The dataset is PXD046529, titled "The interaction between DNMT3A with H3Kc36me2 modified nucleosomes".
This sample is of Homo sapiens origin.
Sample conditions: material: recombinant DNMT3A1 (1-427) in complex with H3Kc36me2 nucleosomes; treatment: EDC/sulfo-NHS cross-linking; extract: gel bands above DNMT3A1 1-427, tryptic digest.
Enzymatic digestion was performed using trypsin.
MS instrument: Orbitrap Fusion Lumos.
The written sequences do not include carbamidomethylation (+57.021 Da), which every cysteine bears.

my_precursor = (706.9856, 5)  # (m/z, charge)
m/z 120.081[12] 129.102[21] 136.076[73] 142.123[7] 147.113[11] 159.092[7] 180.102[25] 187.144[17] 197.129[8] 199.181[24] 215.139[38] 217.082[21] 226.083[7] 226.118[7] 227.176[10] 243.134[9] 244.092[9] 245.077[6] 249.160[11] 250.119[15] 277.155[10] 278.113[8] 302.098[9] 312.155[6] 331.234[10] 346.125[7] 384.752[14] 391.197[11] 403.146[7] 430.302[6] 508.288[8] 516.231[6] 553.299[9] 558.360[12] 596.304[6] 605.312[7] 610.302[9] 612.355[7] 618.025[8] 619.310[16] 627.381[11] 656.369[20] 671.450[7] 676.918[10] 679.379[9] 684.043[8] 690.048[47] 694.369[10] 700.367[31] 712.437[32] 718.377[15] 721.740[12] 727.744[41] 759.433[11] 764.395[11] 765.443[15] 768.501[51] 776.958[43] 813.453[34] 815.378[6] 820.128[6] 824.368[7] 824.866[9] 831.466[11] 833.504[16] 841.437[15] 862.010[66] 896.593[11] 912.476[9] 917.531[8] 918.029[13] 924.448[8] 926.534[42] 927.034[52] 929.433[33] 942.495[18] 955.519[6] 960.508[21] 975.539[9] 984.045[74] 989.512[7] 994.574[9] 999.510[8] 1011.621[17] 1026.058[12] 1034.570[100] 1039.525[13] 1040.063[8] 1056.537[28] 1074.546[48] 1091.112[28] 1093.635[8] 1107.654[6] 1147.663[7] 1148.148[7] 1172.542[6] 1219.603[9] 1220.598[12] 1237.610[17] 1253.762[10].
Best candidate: ELAKEFLENYLLTDEGLEAVNKDKPLGAVALK
P(correct): 99%
Other candidates: none found
Calculated monoisotopic mass: 3529.8920 Da; Bonds covered: 24 of 31; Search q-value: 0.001; From protein: Maltose/maltodextrin-binding periplasmic protein (malE, P0AEX9); Order taken from the database: E1-L2, A3-F6, N21-K22, G27-A28, A30-L31
Fragment matches: {"120.081": "F immonium", "129.102": "y1-H2O", "136.076": "Y immonium", "147.113": "y1", "199.181": "LL-CO internal", "215.139": "a2", "217.082": "TD internal", "226.083": "EN-H2O internal", "227.176": "LL internal", "243.134": "b2", "244.092": "EN internal", "245.077": "DE internal", "250.119": "NY-CO internal", "277.155": "b5-H2O^2", "278.113": "NY internal", "302.098": "DEG internal", "331.234": "y3", "346.125": "TDE internal", "384.752": "y8^2", "391.197": "NYL internal", "403.146": "TDEG internal", "430.302": "y4", "553.299": "b5-H2O", "558.360": "y6", "610.302": "b10-H2O^2", "618.025": "y18^3", "619.310": "b10^2", "627.381": "y12^2", "656.369": "y19^3", "671.450": "y7", "676.918": "y13^2", "690.048": "y20^3", "700.367": "b6-H2O", "712.437": "y14^2", "718.377": "b6", "727.744": "y21^3", "765.443": "y22^3", "768.501": "y8", "776.958": "y15^2", "813.453": "b7-H2O", "831.466": "b7", "833.504": "y16^2", "862.010": "y17^2", "896.593": "y9", "917.531": "y18-H2O^2", "918.029": "y18-H2O^2 M+1", "926.534": "y18^2", "927.034": "y18^2 M+1", "942.495": "b8-H2O", "960.508": "b8", "975.539": "y19-NH3^2", "984.045": "y19^2", "1011.621": "y10", "1026.058": "y20-NH3^2", "1034.570": "y20^2", "1056.537": "b9-H2O", "1074.546": "b9", "1091.112": "y21^2", "1147.663": "y22^2", "1219.603": "b10-H2O", "1220.598": "b10-NH3", "1237.610": "b10", "1253.762": "y12"}